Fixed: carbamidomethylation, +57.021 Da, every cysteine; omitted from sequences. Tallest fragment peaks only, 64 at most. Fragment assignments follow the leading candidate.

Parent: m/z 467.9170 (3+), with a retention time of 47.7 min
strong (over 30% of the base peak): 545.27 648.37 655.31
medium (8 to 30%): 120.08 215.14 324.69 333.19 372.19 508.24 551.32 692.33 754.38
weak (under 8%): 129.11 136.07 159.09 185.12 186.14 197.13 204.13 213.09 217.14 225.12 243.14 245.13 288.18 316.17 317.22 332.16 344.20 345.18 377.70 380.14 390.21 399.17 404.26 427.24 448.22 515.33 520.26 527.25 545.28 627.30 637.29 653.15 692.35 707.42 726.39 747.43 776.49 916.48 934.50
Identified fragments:
y2: 204.13
y3: 317.22
y4: 404.26
y5: 551.32
y6: 648.37
y6(2+): 324.69
y7: 747.43
b3: 345.18
b4: 508.24
b5: 655.31
b6: 754.38
b6(2+): 377.70
b5-H2O: 637.29
int. VP: 197.13
int. PF-CO: 217.14
int. PF: 245.13
int. FVP: 344.20
imm. F: 120.08
imm. Y: 136.07
ID: KTDYFVPFSLGK
Certainty: near certain, 99%
Also possible: none found
Mods: none
Backbone bonds with an ion: 8 of 11
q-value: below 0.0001
Measured neutral mass: 1400.729 Da

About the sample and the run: The digest was prepared with trypsin.